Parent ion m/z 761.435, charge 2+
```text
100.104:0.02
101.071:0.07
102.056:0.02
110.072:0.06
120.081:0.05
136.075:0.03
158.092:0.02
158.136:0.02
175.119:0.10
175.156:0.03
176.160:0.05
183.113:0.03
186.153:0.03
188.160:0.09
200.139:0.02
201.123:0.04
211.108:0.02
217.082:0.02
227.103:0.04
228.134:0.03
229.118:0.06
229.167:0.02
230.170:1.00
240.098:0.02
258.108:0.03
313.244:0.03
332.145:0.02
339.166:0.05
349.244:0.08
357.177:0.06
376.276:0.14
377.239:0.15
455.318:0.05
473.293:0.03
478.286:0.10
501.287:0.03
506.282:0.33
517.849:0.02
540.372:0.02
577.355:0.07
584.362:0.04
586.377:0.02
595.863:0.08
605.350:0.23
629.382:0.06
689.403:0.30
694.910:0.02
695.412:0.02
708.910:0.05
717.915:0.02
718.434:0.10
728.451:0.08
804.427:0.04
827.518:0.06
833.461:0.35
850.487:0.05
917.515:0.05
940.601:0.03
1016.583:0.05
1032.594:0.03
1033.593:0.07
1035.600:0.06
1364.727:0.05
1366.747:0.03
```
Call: [TMT6plex]-FEVIDK[TMT6plex]PQ[Deamidated]S, 0.98
Explained intensity: 68%; Bond coverage: 7 of 8; Neutral mass: 1520.855 Da
Fragment ions:
* 102.056 = immonium E
* 120.081 = immonium F
* 201.123 = int EV-CO
* 211.108 = int EV-H2O
* 217.082 = y2-H2O
* 227.103 = int PQ[Deamidated]
* 229.118 = int EV
* 230.170 = whole tag
* 332.145 = y3
* 349.244 = a1
* 377.239 = b1
* 455.318 = int K[TMT6plex]P
* 473.293 = int DK[TMT6plex]
* 478.286 = a2
* 506.282 = b2
* 577.355 = a3
* 584.362 = int K[TMT6plex]PQ[Deamidated]
* 586.377 = int IDK[TMT6plex]
* 595.863 = b6²⁺
* 605.350 = b3
* 689.403 = y4
* 708.910 = b8²⁺
* 718.434 = b4
* 804.427 = y5
* 833.461 = b5
* 917.515 = y6
* 1016.583 = y7

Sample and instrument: Organism: Mus musculus. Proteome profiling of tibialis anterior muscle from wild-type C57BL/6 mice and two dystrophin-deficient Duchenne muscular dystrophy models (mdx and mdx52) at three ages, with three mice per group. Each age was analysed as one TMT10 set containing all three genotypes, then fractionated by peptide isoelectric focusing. Conditions of this sample: strain: C57BL/6 background; material: tibialis anterior muscle; health: mixed: healthy and Duchenne muscular dystrophy models; time: 16 weeks of age; multiplexed genotypes: wild type, mdx, mdx52 (3 mice each); fraction: IEF fraction 26. Enzymatic digestion was performed using trypsin. Which instrument and fragmentation? Q Exactive and HCD.